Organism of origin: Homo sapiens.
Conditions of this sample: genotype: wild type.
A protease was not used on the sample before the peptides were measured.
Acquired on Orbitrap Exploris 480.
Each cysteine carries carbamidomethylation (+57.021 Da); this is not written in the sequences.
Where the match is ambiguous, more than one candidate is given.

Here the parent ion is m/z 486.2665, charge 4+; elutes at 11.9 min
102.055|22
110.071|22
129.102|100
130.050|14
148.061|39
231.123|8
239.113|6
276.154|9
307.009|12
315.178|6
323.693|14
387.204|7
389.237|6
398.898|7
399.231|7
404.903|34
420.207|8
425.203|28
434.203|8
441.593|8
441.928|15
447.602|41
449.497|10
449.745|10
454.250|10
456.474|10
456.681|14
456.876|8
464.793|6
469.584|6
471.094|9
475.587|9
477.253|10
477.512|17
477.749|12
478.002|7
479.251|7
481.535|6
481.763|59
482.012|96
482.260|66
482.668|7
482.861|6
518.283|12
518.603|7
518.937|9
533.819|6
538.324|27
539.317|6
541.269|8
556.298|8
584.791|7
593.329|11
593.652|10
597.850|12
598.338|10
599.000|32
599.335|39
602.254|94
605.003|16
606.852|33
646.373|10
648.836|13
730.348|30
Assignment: SGREGDKHTLSKKELKE (0.99)
Precursor mass error: +4.6 ppm; Bonds covered: 10 of 16; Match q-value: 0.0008; Source protein: Protein S100-A6 (S100A6, P06703); Organism: Homo sapiens
Ions assigned:
immonium E: 102.055
immonium H: 110.071
y1-H2O: 130.050
y1: 148.061
internal HT: 239.113
y2: 276.154
y5-NH3²⁺: 315.178
y5²⁺: 323.693
y3: 389.237
y10³⁺: 404.903
b8-H2O²⁺: 425.203
b8²⁺: 434.203
y11³⁺: 447.602
b13³⁺: 475.587
precursor-H2O⁴⁺: 481.763
precursor-NH3⁴⁺: 482.012
precursor-NH3⁴⁺ isotope: 482.260
y4: 518.283
b14³⁺: 518.603
b14³⁺ isotope: 518.937
y9²⁺: 538.324
b10²⁺: 541.269
b15³⁺: 556.298
b11²⁺: 584.791
y10-H2O²⁺: 597.850
y10-NH3²⁺: 598.338
b16³⁺: 599.000
b16³⁺ isotope: 599.335
b6: 602.254
y10²⁺: 606.852
y5: 646.373
b12²⁺: 648.836
b7: 730.348